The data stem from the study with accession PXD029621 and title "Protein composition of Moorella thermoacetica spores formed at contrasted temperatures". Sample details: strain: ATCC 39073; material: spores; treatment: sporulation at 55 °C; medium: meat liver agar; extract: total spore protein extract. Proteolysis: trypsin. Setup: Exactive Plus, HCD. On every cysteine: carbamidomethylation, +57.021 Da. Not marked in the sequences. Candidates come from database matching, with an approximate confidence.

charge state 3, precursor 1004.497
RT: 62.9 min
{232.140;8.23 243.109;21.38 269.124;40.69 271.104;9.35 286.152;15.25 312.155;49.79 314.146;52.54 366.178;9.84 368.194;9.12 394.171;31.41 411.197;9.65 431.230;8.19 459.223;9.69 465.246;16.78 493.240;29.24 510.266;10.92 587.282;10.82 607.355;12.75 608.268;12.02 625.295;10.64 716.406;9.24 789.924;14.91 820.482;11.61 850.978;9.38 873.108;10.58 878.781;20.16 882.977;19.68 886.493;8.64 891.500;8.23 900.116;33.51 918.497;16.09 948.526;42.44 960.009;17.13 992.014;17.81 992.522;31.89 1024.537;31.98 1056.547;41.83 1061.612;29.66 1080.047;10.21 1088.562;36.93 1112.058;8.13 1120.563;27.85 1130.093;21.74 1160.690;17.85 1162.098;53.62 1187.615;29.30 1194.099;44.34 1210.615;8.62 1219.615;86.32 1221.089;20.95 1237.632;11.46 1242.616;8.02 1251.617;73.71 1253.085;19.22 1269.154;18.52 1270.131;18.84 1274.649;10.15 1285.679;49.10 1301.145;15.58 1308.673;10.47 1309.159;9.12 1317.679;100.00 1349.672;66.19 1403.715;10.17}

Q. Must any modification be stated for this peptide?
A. Yes (oxidation on M11 and oxidation on M15).

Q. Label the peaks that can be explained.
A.
232.140 → y2
243.109 → internal AGN
269.124 → internal GNP
286.152 → a4
312.155 → internal PVD
314.146 → b4
368.194 → internal GNPV
394.171 → b5-NH3
411.197 → b5
459.223 → internal PVDF
493.240 → b6-NH3
510.266 → b6
587.282 → internal PVDFQ
607.355 → y5
608.268 → b7-NH3
625.295 → b7
716.406 → y13²⁺
789.924 → y14²⁺
850.978 → y16-CH4SO²⁺
882.977 → y16²⁺
886.493 → y17-CH4SO²⁺
891.500 → y8
918.497 → y17²⁺
948.526 → y9
960.009 → y18-CH4SO²⁺
992.014 → y18²⁺
992.522 → y18²⁺+i
1024.537 → y19-CH4SO²⁺
1056.547 → y19²⁺
1061.612 → y10
1088.562 → y20-CH4SO²⁺
1112.058 → y20-NH3²⁺
1120.563 → y20²⁺
1160.690 → y11
1162.098 → y21-CH4SO²⁺
1194.099 → y21²⁺
1219.615 → y22-CH4SO²⁺
1242.616 → y22-H2O²⁺
1251.617 → y22²⁺
1269.154 → y23-CH4SO²⁺
1301.145 → y23²⁺
1317.679 → y24-CH4SO²⁺
1349.672 → y24²⁺

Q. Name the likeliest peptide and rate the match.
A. AAGNPVDFQEM(+15.99)ASVM(+15.99)RDVLGANVYIVGR (0.99)

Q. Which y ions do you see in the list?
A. y2, y5, y8, y9, y10, y11, y13, y14, y16, y17, y18, y19, y20, y21, y22, y23 and y24.

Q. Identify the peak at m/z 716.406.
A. The peak at m/z 716.406 is assigned to y13²⁺, which represents the last 13 residues (RDVLGANVYIVGR), charge 2+.

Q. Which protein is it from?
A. Global transcriptional regulator CodY (codY, Q2RJP4), residues 20 to 47; number of other genes with the same peptide: 1.